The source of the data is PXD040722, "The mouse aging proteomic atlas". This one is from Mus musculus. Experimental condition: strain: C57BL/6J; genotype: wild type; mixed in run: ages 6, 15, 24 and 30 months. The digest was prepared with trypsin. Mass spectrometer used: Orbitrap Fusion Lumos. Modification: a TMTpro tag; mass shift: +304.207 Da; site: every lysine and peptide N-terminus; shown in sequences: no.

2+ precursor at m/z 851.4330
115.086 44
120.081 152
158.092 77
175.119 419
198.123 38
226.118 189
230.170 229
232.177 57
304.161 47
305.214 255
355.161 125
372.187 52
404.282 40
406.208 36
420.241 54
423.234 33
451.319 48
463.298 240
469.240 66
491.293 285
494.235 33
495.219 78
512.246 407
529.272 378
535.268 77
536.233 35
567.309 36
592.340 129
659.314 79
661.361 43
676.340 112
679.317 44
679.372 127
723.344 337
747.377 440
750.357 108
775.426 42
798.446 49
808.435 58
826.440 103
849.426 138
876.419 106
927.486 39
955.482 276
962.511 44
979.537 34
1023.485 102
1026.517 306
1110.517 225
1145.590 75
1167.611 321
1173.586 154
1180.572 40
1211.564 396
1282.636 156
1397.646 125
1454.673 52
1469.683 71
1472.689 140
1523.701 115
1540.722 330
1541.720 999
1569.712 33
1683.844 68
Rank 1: WTSFEAFPQER
Confidence: confident
Monoisotopic mass: 1700.8483 Da; Share of listed intensity explained: 58%; Source protein: Kelch-like protein 40 (Klhl40, Q9D783); Position in protein: 537-547; Observed mass: 1700.851 Da; Residues whose order the peaks leave open: P8-Q9
Peak assignments:
747.377: y6+
175.119: y1+
512.246: y8++
1211.564: y10+
529.272: y4+
1026.517: b6+
491.293: b1+
955.482: b5+
305.214: whole tag
463.298: a1+
1110.517: y9+
226.118: internal PQ
1173.586: b7+
120.081: Imm-F
592.340: b2+
679.372: b3+
355.161: internal PQE
676.340: y5+
876.419: y7+
826.440: b4+
1023.485: y8+
659.314: y5-NH3+
495.219: internal FEAF
158.092: y1-NH3+
1145.590: a7+
808.435: b4-H2O+
798.446: a4+
304.161: y2+
661.361: b3-H2O+
927.486: a5+
198.123: internal PQ-CO